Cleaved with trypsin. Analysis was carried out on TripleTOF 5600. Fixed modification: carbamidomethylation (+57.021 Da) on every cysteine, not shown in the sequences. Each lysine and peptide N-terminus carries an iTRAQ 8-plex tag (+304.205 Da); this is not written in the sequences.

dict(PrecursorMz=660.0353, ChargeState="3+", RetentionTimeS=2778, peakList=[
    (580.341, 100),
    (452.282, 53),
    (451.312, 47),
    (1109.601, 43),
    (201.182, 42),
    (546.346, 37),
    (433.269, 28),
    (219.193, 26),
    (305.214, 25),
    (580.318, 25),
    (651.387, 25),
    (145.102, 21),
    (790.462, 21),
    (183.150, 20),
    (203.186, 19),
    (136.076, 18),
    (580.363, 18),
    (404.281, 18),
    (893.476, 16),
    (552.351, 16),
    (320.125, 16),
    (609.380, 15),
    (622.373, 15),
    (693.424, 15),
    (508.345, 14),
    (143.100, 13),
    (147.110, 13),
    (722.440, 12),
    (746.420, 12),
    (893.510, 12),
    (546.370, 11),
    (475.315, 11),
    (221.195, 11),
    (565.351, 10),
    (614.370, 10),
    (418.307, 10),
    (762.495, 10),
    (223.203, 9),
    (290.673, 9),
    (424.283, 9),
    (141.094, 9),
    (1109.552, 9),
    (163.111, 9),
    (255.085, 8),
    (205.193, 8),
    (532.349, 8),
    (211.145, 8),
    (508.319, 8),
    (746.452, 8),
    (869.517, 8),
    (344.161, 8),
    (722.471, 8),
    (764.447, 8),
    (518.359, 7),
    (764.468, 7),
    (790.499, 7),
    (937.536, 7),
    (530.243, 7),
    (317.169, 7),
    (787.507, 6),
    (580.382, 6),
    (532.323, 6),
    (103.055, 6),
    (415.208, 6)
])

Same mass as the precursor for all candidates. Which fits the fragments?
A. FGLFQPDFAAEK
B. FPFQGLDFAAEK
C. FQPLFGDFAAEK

(C)

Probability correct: 98%
Interpreted peaks:
ion	m/z
cleaved tag	305.214
int(FGD)	320.125
a1	424.283
y1	451.312
b1	452.282
a2	552.351
b2	580.341
y2	580.363
y3	651.387
y4	722.440
b4	790.462
y5	869.517
b5	937.536
b7	1109.601